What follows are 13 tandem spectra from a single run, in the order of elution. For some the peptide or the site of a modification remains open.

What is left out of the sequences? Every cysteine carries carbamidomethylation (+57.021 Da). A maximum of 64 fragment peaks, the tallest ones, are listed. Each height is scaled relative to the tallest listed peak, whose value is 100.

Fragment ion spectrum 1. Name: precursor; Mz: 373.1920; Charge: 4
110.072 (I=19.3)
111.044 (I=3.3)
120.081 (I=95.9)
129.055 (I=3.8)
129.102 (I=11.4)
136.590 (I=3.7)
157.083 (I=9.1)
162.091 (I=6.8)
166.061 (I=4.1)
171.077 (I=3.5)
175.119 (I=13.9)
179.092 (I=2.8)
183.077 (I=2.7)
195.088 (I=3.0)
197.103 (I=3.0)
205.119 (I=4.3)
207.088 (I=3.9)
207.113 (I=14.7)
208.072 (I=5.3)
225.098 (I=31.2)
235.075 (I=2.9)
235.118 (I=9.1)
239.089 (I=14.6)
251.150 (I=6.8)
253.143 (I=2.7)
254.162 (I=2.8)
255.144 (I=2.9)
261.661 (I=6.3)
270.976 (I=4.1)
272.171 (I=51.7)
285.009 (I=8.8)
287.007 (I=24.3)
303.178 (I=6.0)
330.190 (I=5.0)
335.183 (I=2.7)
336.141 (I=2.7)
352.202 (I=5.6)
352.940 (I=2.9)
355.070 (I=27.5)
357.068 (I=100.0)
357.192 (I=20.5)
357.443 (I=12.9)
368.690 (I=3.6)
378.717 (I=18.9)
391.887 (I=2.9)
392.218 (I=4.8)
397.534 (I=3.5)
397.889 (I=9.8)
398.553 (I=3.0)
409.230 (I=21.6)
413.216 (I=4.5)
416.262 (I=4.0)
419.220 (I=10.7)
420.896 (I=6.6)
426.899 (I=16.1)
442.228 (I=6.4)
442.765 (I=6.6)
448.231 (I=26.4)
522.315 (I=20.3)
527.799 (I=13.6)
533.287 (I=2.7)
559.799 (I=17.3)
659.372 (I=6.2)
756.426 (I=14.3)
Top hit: FSHSM(+15.99)KPHLHPR
Confidence: 0.99
Formula: C66H100N22O16S
Calculated mass: 1488.7408 Da
Mass error: -1.3 ppm
Matched intensity: 59%
Cleavages seen: 10 of 11
Neutral mass: 1488.739 Da
Residues the ladder does not order: S4-M5
Fragment annotation: imm. H = 110.072, imm. F = 120.081, y2++ = 136.590, y1 = 175.119, SH-CO internal = 197.103, y3++ = 205.119, SH-H2O internal = 207.088, a2 = 207.113, SH internal = 225.098, SM(+15.99) internal = 235.075, PH internal = 235.118, HL internal = 251.150, y2-H2O = 254.162, y2-NH3 = 255.144, y4++ = 261.661, y2 = 272.171, y5++ = 330.190, p-CH4SO++++ = 357.192, p-CH4SO++++ isotope = 357.443, p-H2O++++ = 368.690, y6++ = 378.717, y3 = 409.230, y10+++ = 419.220, y7++ = 442.765, y11+++ = 448.231, y4 = 522.315, y9-CH4SO++ = 527.799, y9++ = 559.799, y5 = 659.372, y6 = 756.426

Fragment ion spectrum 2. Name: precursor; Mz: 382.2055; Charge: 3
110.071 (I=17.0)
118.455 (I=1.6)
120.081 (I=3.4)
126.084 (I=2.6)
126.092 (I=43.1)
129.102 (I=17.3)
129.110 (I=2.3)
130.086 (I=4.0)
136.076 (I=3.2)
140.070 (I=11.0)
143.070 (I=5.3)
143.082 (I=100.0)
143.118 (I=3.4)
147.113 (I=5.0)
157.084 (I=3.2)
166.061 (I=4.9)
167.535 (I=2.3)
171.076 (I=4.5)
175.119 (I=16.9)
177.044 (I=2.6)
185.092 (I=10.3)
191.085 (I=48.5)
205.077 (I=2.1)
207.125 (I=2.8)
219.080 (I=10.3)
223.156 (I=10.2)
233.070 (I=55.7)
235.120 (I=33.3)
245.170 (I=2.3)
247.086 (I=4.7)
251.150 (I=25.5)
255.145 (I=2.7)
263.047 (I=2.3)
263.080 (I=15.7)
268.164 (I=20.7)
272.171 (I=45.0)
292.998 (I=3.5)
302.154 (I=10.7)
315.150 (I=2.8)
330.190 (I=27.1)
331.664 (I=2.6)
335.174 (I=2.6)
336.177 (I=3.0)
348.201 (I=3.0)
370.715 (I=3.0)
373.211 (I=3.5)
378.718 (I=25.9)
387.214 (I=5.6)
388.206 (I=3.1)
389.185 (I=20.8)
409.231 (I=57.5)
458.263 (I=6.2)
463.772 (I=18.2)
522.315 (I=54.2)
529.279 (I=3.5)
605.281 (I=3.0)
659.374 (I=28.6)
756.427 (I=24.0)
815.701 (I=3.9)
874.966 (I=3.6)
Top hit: (+42.01)-SMKPHLHPR
Confidence: 0.65
Alternative assignments: SMK(+42.01)PHLHPR (prob. 0.30)
Neutral mass: 1143.595 Da
Fragment annotation (first sequence): imm. H = 110.071, y1 = 175.119, y2-NH3 = 255.145, y2 = 272.171, y5++ = 330.190, PHL internal = 348.201, y6++ = 378.718, b3 = 389.185, y3 = 409.231, y4 = 522.315, b5-H2O = 605.281, y5 = 659.374, y6 = 756.427

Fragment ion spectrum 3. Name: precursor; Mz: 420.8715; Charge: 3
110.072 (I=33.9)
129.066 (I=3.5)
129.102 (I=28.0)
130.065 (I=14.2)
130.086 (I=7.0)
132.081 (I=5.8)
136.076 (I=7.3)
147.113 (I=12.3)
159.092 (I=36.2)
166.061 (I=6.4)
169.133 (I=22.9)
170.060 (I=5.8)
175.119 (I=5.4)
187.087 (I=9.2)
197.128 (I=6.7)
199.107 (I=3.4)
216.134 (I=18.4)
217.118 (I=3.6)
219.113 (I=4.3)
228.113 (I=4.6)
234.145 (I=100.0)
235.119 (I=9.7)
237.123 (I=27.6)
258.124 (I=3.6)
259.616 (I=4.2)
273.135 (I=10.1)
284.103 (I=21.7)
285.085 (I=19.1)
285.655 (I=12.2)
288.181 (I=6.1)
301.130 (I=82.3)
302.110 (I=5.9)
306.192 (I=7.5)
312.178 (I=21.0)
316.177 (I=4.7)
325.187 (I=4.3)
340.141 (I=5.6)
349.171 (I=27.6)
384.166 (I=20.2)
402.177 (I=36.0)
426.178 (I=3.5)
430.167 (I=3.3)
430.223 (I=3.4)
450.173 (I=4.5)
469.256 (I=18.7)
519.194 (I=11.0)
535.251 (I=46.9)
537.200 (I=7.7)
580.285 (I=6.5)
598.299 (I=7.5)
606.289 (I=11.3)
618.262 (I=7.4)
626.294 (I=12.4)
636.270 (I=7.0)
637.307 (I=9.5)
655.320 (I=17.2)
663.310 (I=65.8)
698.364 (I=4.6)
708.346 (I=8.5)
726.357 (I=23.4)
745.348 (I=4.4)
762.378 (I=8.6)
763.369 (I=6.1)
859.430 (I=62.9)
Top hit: TYHPVGAWDSK
Confidence: 0.99
Formula: C58H81N15O17
Calculated mass: 1259.5935 Da
Mass error: -0.6 ppm
Matched intensity: 77%
Cleavages seen: 9 of 10
Neutral mass: 1259.593 Da
Residues the ladder does not order: Y2-H3
Fragment annotation: imm. H = 110.072, GA internal = 129.066, y1-H2O = 129.102, y1-NH3 = 130.086, imm. Y = 136.076, y1 = 147.113, imm. W = 159.092, PV-CO internal = 169.133, PV internal = 197.128, y2-H2O = 216.134, y2-NH3 = 217.118, y2 = 234.145, HP internal = 235.119, a2 = 237.123, AW internal = 258.124, y4-NH3++ = 259.616, YH-CO internal = 273.135, YH internal = 301.130, PVGA internal = 325.187, y3 = 349.171, b3-H2O = 384.166, b3 = 402.177, y8++ = 430.223, y4 = 535.251, y10++ = 580.285, b5 = 598.299, y5 = 606.289, PVGAWD internal = 626.294, b6-H2O = 637.307, b6 = 655.320, y6 = 663.310, a7 = 698.364, b7-H2O = 708.346, b7 = 726.357, y7-NH3 = 745.348, y7 = 762.378, y8 = 859.430

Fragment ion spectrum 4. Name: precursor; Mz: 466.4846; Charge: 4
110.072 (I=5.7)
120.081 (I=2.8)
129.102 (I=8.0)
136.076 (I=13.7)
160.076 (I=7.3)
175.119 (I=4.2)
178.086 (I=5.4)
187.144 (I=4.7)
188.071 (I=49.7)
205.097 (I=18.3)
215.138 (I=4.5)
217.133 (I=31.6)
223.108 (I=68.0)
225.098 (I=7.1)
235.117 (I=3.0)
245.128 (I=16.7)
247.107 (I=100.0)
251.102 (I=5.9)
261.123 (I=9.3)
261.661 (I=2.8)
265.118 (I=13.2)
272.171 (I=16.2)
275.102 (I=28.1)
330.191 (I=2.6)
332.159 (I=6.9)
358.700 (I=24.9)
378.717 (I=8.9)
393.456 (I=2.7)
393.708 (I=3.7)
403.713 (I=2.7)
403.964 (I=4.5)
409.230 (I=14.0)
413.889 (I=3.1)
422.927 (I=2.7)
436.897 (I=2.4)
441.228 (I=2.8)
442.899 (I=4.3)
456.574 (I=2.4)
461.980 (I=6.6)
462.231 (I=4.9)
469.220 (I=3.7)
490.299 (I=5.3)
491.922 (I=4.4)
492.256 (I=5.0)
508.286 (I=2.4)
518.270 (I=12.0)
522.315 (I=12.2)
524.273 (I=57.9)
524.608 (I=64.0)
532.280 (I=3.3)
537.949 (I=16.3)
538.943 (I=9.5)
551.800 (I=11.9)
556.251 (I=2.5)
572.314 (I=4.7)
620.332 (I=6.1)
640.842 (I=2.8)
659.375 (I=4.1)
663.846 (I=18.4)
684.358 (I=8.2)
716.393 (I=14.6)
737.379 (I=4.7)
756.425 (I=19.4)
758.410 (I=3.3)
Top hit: (+42.01)-SYPFSHSMKPHLHPR
Confidence: 0.99
Formula: C85H123N25O21S
Calculated mass: 1861.9046 Da
Mass error: +2.5 ppm
Matched intensity: 44%
Cleavages seen: 12 of 14
Neutral mass: 1861.909 Da
Residues the ladder does not order: S1-Y2, M8-K9
Fragment annotation: imm. H = 110.072, imm. F = 120.081, imm. Y = 136.076, y1 = 175.119, y4++ = 261.661, a2 = 265.118, y2 = 272.171, b2-H2O = 275.102, y5++ = 330.191, PFS internal = 332.159, y6++ = 378.717, y13++++ = 393.456, y13++++ isotope = 393.708, y3 = 409.230, y10+++ = 413.889, y11+++ = 442.899, p-H2O++++ = 461.980, p-NH3++++ = 462.231, PFSH internal = 469.220, y12+++ = 491.922, y12+++ isotope = 492.256, y8++ = 508.286, y4 = 522.315, y13+++ = 524.273, y13+++ isotope = 524.608, y9++ = 551.800, PFSHS internal = 556.251, y10++ = 620.332, y5 = 659.375, y11++ = 663.846, y12++ = 737.379, y6 = 756.425

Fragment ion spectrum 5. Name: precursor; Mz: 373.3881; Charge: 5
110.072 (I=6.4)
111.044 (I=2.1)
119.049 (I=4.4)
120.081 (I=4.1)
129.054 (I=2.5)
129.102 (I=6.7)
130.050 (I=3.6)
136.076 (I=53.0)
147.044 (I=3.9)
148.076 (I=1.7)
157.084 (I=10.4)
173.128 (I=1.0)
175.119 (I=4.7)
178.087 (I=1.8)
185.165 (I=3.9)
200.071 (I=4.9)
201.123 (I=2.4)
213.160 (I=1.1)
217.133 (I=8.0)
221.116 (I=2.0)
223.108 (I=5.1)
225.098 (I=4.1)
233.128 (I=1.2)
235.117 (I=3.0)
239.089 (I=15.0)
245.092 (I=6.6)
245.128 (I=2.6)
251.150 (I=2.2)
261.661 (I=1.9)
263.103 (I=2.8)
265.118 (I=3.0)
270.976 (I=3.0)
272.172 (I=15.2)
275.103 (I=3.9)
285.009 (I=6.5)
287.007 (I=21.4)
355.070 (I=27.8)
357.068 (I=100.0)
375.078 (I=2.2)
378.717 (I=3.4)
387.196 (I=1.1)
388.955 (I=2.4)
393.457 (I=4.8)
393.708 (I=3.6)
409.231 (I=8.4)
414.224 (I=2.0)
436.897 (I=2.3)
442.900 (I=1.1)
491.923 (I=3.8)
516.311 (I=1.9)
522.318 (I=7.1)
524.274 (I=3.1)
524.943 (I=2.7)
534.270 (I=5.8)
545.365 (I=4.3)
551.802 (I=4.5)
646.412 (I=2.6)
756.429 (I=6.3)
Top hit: (+42.01)-SYPFSHSMKPHLHPR
Confidence: 0.99
Formula: C85H123N25O21S
Calculated mass: 1861.9046 Da
Mass error: -0.3 ppm
Matched intensity: 31%
Cleavages seen: 10 of 14
Neutral mass: 1861.904 Da
Residues the ladder does not order: S5-H6, S7-K9, P10-H11
Fragment annotation: imm. H = 110.072, imm. F = 120.081, b1 = 130.050, imm. Y = 136.076, y1 = 175.119, y4++ = 261.661, a2 = 265.118, y2 = 272.172, b2-H2O = 275.103, y6++ = 378.717, y3 = 409.231, y11+++ = 442.900, y12+++ = 491.923, y4 = 522.318, y13+++ = 524.274, y9++ = 551.802, y6 = 756.429

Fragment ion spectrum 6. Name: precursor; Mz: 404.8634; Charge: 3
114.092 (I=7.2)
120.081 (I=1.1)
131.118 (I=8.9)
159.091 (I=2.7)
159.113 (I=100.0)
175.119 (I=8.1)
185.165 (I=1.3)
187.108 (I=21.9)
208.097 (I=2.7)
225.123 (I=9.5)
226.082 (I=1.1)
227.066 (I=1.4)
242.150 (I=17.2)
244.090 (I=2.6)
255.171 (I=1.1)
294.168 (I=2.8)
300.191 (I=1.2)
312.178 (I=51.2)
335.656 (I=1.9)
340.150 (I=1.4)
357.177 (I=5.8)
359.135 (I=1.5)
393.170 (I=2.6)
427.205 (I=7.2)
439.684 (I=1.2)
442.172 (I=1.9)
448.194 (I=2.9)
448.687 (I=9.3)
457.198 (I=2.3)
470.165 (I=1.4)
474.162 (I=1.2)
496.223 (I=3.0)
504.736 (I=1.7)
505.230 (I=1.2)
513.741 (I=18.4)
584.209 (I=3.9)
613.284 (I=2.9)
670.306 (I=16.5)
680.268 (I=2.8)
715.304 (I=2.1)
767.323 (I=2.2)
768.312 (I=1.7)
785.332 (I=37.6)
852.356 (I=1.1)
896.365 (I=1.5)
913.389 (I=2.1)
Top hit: SVLQDGWDHR
Confidence: 0.99
Formula: C52H77N17O17
Calculated mass: 1211.5683 Da
Mass error: +0.0 ppm
Matched intensity: 85%
Cleavages seen: 8 of 9
Neutral mass: 1211.568 Da
Residues the ladder does not order: S1-V2
Fragment annotation: imm. W = 159.091, a2 = 159.113, y1 = 175.119, b2 = 187.108, LQ internal = 242.150, y2-H2O = 294.168, b3 = 300.191, y2 = 312.178, y5++ = 335.656, LQD internal = 357.177, DGW internal = 359.135, y6++ = 393.170, y3 = 427.205, y7-H2O++ = 448.194, y7-NH3++ = 448.687, y7++ = 457.198, DGWD internal = 474.162, y8-H2O++ = 504.736, y8-NH3++ = 505.230, y8++ = 513.741, y4 = 613.284, y5 = 670.306, y6-H2O = 767.323, y6-NH3 = 768.312, y6 = 785.332, y7-NH3 = 896.365, y7 = 913.389

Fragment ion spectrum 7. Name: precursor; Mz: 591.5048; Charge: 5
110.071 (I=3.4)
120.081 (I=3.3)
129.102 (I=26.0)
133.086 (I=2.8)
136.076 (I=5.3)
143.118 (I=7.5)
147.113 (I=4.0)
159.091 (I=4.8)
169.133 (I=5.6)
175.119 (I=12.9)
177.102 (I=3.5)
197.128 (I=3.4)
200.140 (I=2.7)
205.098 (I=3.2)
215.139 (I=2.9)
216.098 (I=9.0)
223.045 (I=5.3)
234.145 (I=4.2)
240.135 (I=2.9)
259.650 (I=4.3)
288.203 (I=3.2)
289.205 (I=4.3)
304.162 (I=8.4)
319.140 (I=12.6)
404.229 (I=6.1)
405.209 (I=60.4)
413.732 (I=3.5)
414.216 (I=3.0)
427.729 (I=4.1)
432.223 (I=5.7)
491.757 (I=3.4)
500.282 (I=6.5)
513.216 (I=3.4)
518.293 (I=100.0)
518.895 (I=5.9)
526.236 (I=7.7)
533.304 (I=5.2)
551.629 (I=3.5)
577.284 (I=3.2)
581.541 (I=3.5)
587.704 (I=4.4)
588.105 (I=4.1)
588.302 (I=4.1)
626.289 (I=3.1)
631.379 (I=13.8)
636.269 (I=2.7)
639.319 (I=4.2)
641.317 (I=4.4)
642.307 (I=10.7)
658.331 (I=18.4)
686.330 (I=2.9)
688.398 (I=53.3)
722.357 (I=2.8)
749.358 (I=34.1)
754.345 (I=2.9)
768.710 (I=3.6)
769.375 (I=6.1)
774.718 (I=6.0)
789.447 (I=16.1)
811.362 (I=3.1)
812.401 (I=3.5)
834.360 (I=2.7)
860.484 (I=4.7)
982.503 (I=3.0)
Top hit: KQTYHPVGAWDSKEHLSQATGILTER picked at isotope +1
Confidence: 0.90
Formula: C130H202N38O41
Calculated mass: 2951.4890 Da
Matched intensity: 65%
Cleavages seen: 12 of 25
Neutral mass: 2952.488 Da (M+1 peak)
Residues the ladder does not order: K1-H5, P6-V7, G8-A9, W10-D11, S12-Q18
Fragment annotation: imm. H = 110.071, b2-H2O++ = 120.081, imm. Y = 136.076, imm. W = 159.091, PV-CO internal = 169.133, y1 = 175.119, PV internal = 197.128, LT internal = 215.139, SQ internal = 216.098, b2-NH3 = 240.135, y4++ = 259.650, y2 = 304.162, y3 = 405.209, VGAW internal = 414.216, b7++ = 427.729, b9++ = 491.757, y4-H2O = 500.282, y4 = 518.293, p-H2O^5 = 587.704, PVGAWD internal = 626.289, y5 = 631.379, b11++ = 642.307, b5 = 658.331, y6 = 688.398, b21+++ = 774.718, y7 = 789.447, b22+++ = 812.401, y8 = 860.484, b9 = 982.503

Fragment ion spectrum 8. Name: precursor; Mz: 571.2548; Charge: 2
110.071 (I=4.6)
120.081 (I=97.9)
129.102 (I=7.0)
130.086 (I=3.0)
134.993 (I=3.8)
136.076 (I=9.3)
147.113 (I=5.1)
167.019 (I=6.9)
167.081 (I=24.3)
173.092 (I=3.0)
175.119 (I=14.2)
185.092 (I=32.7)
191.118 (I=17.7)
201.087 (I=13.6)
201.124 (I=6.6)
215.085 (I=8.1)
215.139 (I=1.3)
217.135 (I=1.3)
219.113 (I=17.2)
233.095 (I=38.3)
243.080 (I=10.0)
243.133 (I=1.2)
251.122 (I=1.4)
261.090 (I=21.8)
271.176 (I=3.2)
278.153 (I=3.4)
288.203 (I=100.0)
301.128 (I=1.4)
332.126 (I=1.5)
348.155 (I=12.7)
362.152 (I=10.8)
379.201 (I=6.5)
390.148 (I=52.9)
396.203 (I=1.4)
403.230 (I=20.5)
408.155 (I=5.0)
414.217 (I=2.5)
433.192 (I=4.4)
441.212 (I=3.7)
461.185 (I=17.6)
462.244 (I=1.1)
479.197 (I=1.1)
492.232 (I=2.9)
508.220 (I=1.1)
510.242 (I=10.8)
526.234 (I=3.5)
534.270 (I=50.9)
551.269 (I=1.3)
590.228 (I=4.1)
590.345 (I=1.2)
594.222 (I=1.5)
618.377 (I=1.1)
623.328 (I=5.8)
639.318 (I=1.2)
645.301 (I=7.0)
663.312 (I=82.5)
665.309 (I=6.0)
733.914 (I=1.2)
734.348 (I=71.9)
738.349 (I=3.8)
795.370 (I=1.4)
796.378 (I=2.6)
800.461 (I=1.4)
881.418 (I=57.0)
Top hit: EMFAEMDLR
Confidence: 0.99
Formula: C48H76N12O16S2
Calculated mass: 1140.4944 Da
Mass error: +0.6 ppm
Matched intensity: 79%
Cleavages seen: 7 of 8
Neutral mass: 1140.495 Da
Residues the ladder does not order: E1-M2
Fragment annotation: imm. F = 120.081, AE-CO internal = 173.092, y1 = 175.119, FA-CO internal = 191.118, AE internal = 201.087, FA internal = 219.113, a2 = 233.095, b2-H2O = 243.080, b2 = 261.090, y2-NH3 = 271.176, y2 = 288.203, AEM internal = 332.126, FAE internal = 348.155, b3-H2O = 390.148, y3 = 403.230, b3 = 408.155, y7++ = 441.212, b4-H2O = 461.185, b4 = 479.197, y4 = 534.270, b5-H2O = 590.228, y5-H2O = 645.301, y5 = 663.312, y6 = 734.348, y7 = 881.418

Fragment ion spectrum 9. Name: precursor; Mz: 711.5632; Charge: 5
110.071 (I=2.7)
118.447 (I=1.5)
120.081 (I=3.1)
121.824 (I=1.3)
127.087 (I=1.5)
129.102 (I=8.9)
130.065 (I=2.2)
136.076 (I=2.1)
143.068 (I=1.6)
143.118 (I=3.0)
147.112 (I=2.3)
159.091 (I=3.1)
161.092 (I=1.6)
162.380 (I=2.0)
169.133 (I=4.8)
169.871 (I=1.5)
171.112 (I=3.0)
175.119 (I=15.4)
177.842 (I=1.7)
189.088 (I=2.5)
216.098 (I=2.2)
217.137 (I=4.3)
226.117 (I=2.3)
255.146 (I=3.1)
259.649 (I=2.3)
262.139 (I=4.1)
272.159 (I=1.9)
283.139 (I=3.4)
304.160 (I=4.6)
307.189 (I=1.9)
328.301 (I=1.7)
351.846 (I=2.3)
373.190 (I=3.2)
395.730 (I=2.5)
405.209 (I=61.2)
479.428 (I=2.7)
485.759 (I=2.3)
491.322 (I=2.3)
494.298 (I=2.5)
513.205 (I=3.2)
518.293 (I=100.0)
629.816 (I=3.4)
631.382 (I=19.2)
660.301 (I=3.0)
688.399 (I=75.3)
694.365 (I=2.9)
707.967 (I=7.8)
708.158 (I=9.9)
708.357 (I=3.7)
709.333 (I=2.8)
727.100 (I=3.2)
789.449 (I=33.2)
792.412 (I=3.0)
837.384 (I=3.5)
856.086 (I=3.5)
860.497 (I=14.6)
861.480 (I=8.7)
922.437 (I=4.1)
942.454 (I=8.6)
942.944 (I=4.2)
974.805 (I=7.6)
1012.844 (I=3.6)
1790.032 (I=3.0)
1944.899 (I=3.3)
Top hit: LMQLDKQTYHPVGAWDSKEHLSQATGILTER picked at isotope +1
Confidence: 0.90
Formula: C156H246N44O49S
Calculated mass: 3551.7831 Da
Matched intensity: 74%
Cleavages seen: 11 of 30
Neutral mass: 3552.780 Da (M+1 peak)
Residues the ladder does not order: L1-Q3, L4-H10, P11-D16, S17-Q23
Fragment annotation: imm. H = 110.071, imm. Y = 136.076, GI-CO internal = 143.118, imm. W = 159.091, GI internal = 171.112, y1 = 175.119, SQ internal = 216.098, a2 = 217.137, y4++ = 259.649, TGI internal = 272.159, y2 = 304.160, y5-H2O++ = 307.189, b3 = 373.190, y3 = 405.209, y4 = 518.293, b10++ = 629.816, y5 = 631.382, y6 = 688.399, p-NH3^5 = 707.967, y7 = 789.449, y8 = 860.497, b16++ = 942.454, b26+++ = 974.805

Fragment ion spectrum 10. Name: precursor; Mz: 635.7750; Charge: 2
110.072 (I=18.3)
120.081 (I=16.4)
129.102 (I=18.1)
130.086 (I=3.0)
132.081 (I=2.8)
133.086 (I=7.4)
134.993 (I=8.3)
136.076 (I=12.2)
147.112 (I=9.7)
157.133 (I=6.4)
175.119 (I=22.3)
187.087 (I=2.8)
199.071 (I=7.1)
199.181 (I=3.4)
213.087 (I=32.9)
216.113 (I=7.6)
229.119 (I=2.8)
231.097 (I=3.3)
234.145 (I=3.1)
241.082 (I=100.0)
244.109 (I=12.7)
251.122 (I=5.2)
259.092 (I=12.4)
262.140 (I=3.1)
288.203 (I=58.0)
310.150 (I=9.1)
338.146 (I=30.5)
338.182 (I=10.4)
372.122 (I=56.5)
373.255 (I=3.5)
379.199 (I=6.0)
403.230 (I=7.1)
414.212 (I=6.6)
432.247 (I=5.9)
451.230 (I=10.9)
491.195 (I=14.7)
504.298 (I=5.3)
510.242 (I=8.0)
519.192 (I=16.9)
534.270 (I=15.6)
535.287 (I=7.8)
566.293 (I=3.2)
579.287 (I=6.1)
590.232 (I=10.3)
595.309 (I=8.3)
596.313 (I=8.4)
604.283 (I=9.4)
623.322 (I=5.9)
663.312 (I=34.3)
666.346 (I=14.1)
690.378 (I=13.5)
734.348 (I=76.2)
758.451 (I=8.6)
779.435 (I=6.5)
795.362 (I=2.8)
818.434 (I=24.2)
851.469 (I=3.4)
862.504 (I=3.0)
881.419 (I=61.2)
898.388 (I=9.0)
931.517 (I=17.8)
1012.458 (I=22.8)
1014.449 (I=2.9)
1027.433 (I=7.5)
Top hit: (+42.01)-SEMFAEMDLR
Confidence: 0.99
Formula: C53H83N13O19S2
Calculated mass: 1269.5370 Da
Mass error: -1.2 ppm
Matched intensity: 54%
Cleavages seen: 8 of 9
Neutral mass: 1269.535 Da
Residues the ladder does not order: S1-E2
Fragment annotation: imm. F = 120.081, y1 = 175.119, DL internal = 229.119, a2 = 231.097, b2-H2O = 241.082, b2 = 259.092, y2 = 288.203, b3-H2O = 372.122, y3 = 403.230, b4-H2O = 519.192, y4 = 534.270, b5-H2O = 590.232, y5 = 663.312, y6 = 734.348, y7 = 881.419, y8 = 1012.458

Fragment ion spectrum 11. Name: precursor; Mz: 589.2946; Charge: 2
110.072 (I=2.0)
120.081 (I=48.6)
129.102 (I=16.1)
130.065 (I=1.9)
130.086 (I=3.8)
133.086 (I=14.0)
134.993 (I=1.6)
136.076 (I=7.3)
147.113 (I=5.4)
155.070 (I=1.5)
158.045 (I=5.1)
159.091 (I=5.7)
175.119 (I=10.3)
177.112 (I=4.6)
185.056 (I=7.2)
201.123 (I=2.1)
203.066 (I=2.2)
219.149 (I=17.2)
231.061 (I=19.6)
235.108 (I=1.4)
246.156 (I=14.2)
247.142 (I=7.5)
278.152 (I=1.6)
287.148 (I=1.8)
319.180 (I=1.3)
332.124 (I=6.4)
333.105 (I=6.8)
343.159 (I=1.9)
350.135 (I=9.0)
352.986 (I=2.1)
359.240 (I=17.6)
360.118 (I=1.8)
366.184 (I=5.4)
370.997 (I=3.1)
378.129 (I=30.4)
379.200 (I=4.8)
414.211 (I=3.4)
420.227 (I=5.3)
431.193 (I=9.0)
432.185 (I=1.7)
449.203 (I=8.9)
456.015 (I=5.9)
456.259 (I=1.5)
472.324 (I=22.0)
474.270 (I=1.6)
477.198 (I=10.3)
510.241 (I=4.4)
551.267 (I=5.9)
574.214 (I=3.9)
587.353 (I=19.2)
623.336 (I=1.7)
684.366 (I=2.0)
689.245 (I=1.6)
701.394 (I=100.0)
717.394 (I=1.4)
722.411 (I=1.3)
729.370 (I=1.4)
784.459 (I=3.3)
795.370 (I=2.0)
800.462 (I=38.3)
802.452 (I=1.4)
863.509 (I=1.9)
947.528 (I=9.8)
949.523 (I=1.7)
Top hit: N(+0.98)DFVNDIIAR
Confidence: 0.99
Formula: C51H80N14O18
Calculated mass: 1176.5775 Da
Mass error: -2.4 ppm
Matched intensity: 71%
Cleavages seen: 8 of 9
Neutral mass: 1176.575 Da
Residues the ladder does not order: N1-D2
Fragment annotation: imm. F = 120.081, y1 = 175.119, a2 = 203.066, FV-CO internal = 219.149, b2 = 231.061, y2 = 246.156, FV internal = 247.142, NDI internal = 343.159, a3 = 350.135, y3 = 359.240, b3-H2O = 360.118, b3 = 378.129, a4 = 449.203, y4 = 472.324, y8++ = 474.270, b4 = 477.198, b5-NH3 = 574.214, y5 = 587.353, y6-NH3 = 684.366, b6-NH3 = 689.245, y6 = 701.394, y7 = 800.462, y8 = 947.528

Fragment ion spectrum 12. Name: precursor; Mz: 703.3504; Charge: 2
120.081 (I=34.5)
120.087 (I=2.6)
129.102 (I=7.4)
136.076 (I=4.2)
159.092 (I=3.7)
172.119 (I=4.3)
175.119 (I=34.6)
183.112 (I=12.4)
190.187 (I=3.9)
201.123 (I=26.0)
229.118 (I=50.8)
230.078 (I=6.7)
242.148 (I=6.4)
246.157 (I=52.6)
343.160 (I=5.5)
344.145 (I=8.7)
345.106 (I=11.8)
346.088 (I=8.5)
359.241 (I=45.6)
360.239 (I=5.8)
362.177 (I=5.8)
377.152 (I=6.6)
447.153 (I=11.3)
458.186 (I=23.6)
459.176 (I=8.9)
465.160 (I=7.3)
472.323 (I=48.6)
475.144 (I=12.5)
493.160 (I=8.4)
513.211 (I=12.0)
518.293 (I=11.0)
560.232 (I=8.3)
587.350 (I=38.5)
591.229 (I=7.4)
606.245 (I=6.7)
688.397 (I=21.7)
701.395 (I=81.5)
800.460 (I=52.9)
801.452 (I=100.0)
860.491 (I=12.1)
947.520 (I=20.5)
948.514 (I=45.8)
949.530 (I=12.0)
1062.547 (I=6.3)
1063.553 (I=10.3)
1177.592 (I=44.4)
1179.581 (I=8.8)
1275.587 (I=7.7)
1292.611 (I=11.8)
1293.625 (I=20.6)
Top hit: IDN(+0.98)DFVNDIIAR
Confidence: 0.95
Formula: C61H96N16O22
Calculated mass: 1404.6885 Da
Mass error: -1.6 ppm
Matched intensity: 60%
Cleavages seen: 11 of 11
Neutral mass: 1404.686 Da
Residues the ladder does not order: none
Fragment annotation: imm. F = 120.081, y1 = 175.119, a2 = 201.123, b2 = 229.118, ND internal = 230.078, y2 = 246.157, NDI internal = 343.160, b3 = 344.145, DN(+0.98)D internal = 346.088, y3 = 359.241, b4 = 459.176, y4 = 472.323, y5 = 587.350, b5 = 606.245, y6 = 701.395, y7 = 800.460, y8 = 947.520, y9 = 1062.547, y10 = 1177.592, y11-NH3 = 1275.587, y11 = 1292.611

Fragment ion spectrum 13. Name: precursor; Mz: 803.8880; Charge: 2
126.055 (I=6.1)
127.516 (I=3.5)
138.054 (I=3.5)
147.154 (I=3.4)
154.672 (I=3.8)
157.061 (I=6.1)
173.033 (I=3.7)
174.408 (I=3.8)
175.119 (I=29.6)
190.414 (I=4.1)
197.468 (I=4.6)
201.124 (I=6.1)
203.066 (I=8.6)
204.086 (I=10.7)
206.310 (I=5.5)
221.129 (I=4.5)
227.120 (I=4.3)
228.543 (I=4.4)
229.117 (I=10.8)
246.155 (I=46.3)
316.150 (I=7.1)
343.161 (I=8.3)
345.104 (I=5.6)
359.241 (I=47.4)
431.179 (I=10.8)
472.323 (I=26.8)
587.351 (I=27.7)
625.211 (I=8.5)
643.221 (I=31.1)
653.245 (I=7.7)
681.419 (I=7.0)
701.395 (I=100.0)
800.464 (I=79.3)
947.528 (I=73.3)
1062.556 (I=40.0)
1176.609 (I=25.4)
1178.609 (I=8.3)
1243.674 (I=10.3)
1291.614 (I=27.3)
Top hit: SDIDNDFVNDIIAR
Confidence: 0.99
Formula: C68H107N19O26
Calculated mass: 1605.7635 Da
Mass error: -1.3 ppm
Matched intensity: 84%
Cleavages seen: 12 of 13
Neutral mass: 1605.761 Da
Residues the ladder does not order: S1-D2
Fragment annotation: y1 = 175.119, DI-CO internal = 201.124, b2 = 203.066, DI internal = 229.117, y2 = 246.155, b3 = 316.150, IDN internal = 343.161, DND internal = 345.104, y3 = 359.241, b4 = 431.179, y4 = 472.323, y5 = 587.351, b6-NH3 = 643.221, y6 = 701.395, y7 = 800.464, y8 = 947.528, y9 = 1062.556, y10 = 1176.609, y11 = 1291.614

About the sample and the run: The sample analysed here came from Homo sapiens. Acquired with HCD fragmentation.